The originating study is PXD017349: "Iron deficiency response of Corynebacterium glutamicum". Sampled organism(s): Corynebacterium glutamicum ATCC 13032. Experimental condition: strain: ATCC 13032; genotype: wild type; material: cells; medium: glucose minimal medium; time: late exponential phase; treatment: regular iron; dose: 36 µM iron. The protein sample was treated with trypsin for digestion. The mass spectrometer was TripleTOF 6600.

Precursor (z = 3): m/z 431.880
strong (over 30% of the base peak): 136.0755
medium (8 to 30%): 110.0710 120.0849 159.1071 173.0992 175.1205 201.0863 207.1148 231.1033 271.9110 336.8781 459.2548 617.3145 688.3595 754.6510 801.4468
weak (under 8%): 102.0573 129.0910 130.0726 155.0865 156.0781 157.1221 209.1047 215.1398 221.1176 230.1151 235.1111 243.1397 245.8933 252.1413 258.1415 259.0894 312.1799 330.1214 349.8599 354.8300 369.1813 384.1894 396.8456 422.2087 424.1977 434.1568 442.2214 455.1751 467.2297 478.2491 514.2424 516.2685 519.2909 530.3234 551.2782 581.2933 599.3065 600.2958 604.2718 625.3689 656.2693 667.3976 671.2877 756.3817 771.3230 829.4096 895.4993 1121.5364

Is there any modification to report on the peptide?
Negative.

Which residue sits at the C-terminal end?
R, arginine.

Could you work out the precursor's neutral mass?
1292.618 Da, found by subtracting 1.00728 from the m/z and multiplying the difference by 3.

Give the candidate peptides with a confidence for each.
YAEELAGTFHR
ID confidence: 0.99
Close rivals: n/a

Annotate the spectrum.
ion	m/z
E immonium	102.0573
H immonium	110.0710
F immonium	120.0849
Y immonium	136.0755
y1	175.1205
a2	207.1148
AGT internal	230.1151
b2	235.1111
y2	312.1799
y3-17	442.2214
y3	459.2548
y5-18	599.3065
y5-17	600.2958
y5	617.3145
y6	688.3595
y7	801.4468